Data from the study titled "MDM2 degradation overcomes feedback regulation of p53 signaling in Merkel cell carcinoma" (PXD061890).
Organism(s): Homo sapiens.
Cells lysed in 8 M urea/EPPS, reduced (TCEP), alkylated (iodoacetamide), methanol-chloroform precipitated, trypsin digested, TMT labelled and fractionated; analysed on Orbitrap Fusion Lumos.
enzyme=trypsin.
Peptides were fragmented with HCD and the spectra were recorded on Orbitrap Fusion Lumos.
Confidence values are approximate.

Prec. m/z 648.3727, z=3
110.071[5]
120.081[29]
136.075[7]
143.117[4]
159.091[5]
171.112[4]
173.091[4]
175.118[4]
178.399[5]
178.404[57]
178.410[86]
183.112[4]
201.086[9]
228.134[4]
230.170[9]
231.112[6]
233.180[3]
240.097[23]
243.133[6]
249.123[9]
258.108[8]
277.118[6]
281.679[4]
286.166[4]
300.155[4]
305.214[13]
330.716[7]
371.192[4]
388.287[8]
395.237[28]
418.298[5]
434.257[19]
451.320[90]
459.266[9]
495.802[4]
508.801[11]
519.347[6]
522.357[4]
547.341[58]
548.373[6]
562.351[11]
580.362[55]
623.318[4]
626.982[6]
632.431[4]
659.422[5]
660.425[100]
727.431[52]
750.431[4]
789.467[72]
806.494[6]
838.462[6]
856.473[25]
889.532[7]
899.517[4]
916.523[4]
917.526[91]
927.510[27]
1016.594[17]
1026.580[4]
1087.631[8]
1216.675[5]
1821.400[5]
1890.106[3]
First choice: [TMTpro]-ELLEQVAEFEK[TMTpro] (prob. 99%)
Modified residues: a TMTpro tag on the N-terminus and a TMTpro tag on K11; Intensity explained: 72%; From protein: Leucine zipper transcription factor-like protein 1 (LZTFL1, Q9NQ48); Organism: Homo sapiens; Neutral mass: 1942.096 Da; Order taken from the database: none
What each peak is:
110.071[5] [none]
120.081[29] [imm(F)]
136.075[7] [none]
143.117[4] [internal-VA-CO]
159.091[5] [none]
171.112[4] [internal-VA]
173.091[4] [internal-AE-CO]
175.118[4] [none]
178.399[5] [none]
178.404[57] [none]
178.410[86] [none]
183.112[4] [none]
201.086[9] [internal-AE]
228.134[4] [internal-QV]
230.170[9] [none]
231.112[6] [none]
233.180[3] [none]
240.097[23] [internal-EQ-H2O]
243.133[6] [internal-LE]
249.123[9] [internal-EF-CO]
258.108[8] [internal-EQ]
277.118[6] [internal-EF]
281.679[4] [y2-H2O 2+]
286.166[4] [none]
300.155[4] [internal-VAE]
305.214[13] [whole tag]
330.716[7] [none]
371.192[4] [internal-LEQ]
388.287[8] [none]
395.237[28] [none]
418.298[5] [none]
434.257[19] [b1]
451.320[90] [y1]
459.266[9] [none]
495.802[4] [none]
508.801[11] [none]
519.347[6] [a2]
522.357[4] [none]
547.341[58] [b2]
548.373[6] [none]
562.351[11] [y2-H2O]
580.362[55] [y2]
623.318[4] [none]
626.982[6] [none]
632.431[4] [a3]
659.422[5] [none]
660.425[100] [b3]
727.431[52] [y3]
750.431[4] [none]
789.467[72] [b4]
806.494[6] [none]
838.462[6] [y4-H2O]
856.473[25] [y4]
889.532[7] [a5]
899.517[4] [b5-H2O]
916.523[4] [none]
917.526[91] [b5]
927.510[27] [y5]
1016.594[17] [b6]
1026.580[4] [y6]
1087.631[8] [b7]
1216.675[5] [b8]
1821.400[5] [none]
1890.106[3] [none]